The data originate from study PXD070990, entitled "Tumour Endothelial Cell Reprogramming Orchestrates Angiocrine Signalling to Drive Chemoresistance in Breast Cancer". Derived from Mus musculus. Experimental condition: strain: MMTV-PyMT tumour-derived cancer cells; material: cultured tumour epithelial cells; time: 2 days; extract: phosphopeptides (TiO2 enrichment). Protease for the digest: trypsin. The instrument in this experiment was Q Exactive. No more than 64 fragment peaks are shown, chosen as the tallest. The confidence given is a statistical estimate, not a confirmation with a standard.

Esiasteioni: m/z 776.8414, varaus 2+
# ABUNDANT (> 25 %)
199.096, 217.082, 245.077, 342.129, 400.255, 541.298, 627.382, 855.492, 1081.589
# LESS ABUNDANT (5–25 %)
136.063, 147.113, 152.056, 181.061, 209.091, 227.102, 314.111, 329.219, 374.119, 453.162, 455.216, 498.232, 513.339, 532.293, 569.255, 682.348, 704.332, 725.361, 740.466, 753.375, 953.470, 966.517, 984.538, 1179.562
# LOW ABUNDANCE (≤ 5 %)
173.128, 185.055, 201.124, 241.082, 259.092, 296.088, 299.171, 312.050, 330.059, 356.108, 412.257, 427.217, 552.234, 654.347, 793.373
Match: DEEPEDINIAIS[+79.9663]K
Confidence: almost certain, 99%
Not ruled out: -
Modified residues: phosphorylation on S12; Chemical formula: C62H102N15O29P; Calculated monoisotopic mass: 1551.6705 Da; Error: -1.5 ppm; Intensity explained: 81%; Bonds covered: 7 of 12; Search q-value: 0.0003
Marked peaks:
147.113,y1
314.111,y2
498.232,y4
725.361,y6
953.470,y8
1179.562,y10
245.077,b2
374.119,b3
329.219,y3-H3PO4
400.255,y4-H3PO4
513.339,y5-H3PO4
627.382,y6-H3PO4
740.466,y7-H3PO4
855.492,y8-H3PO4
984.538,y9-H3PO4
1081.589,y10-H3PO4
541.298,y10-H3PO4^2+
356.108,b3-H2O
453.162,b4-H2O
217.082,a2
209.091,int. EP-H2O
227.102,int. EP
241.082,int. EE-H2O
259.092,int. EE
299.171,int. NIA
342.129,int. PED
412.257,int. INIA
455.216,int. PEDI
569.255,int. PEDIN